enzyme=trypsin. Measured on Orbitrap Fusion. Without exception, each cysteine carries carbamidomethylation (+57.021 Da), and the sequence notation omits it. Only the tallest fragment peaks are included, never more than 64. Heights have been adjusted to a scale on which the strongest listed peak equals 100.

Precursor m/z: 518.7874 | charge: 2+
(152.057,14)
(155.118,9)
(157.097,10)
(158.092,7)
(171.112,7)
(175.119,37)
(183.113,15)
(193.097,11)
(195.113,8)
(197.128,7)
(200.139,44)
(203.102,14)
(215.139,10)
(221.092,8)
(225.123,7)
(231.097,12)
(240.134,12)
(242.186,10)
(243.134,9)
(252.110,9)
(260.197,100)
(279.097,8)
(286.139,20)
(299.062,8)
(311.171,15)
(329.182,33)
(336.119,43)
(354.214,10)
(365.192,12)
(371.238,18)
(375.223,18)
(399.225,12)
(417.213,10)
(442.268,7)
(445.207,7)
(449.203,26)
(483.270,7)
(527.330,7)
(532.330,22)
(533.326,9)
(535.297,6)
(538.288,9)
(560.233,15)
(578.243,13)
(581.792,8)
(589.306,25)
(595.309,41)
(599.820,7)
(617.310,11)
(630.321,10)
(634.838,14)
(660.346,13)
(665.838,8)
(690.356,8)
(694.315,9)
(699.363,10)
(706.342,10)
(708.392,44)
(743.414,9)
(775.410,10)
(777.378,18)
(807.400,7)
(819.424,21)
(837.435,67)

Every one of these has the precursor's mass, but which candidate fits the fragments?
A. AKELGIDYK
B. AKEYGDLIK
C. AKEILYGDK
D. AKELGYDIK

D (AKELGYDIK). Matched b and y ions: 8 for A, 7 for B, 7 for C and 11 for D.

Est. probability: 99%
Matched peaks:
171.112: internal LG
183.113: b2-NH3
193.097: internal GY-CO
200.139: b2
215.139: internal EL-CO
221.092: internal GY
225.123: internal EL-H2O
242.186: y2-H2O
243.134: internal EL
260.197: y2
279.097: internal YD
311.171: b3-H2O
329.182: b3
336.119: internal GYD
375.223: y3
442.268: b4
449.203: internal LGYD
483.270: y8^2
538.288: y4
595.309: y5
708.392: y6
777.378: b7
819.424: y7-H2O
837.435: y7